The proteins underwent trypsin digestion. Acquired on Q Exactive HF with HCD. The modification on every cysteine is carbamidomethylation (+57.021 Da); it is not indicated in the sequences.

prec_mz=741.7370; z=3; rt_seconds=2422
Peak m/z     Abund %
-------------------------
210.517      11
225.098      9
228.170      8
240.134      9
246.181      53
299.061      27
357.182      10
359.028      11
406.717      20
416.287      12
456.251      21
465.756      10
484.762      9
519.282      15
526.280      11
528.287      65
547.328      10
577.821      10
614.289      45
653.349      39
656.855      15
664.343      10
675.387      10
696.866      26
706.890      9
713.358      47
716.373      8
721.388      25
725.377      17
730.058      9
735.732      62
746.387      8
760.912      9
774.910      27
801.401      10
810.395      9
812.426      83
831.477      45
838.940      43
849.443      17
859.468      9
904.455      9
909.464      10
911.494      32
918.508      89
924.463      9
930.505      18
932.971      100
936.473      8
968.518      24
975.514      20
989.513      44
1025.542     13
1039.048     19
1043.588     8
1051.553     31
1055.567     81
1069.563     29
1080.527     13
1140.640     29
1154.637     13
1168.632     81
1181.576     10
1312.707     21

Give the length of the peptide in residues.
The peptide has 21 residues.

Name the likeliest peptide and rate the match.
RDQVDVVVGTVHSGVQMGIVK (confidence 0.99)

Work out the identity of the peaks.
246.181,y2
416.287,y4
547.328,y5
675.387,y6
831.477,y8
918.508,y9
1055.567,y10
528.287,y10++
1154.637,y11
577.821,y11++
1312.707,y13
656.855,y13++
614.289,b5
713.358,b6
357.182,b6++
812.426,b7
406.717,b7++
911.494,b8
456.251,b8++
968.518,b9
484.762,b9++
1069.563,b10
1168.632,b11
653.349,b12++
696.866,b13++
725.377,b14++
774.910,b15++
838.940,b16++
904.455,b17++
932.971,b18++
989.513,b19++
1039.048,b20++
228.170,y2-H2O
519.282,y10-H2O++
1025.542,y20-NH3++
1051.553,b10-H2O
526.280,b10-H2O++
716.373,b14-H2O++
924.463,b18-NH3++
1140.640,a11
735.732,parent-H2O+++
225.098,int HS
Apparently also in the isolation window: SERYPIIAITGSSGAGTTSVTR (3+), giving y7 721.388, b6 746.387, y9 849.443, b7 859.468, b8 930.505, y10 936.473, b9 1043.588, y12 1080.527, y13 1181.576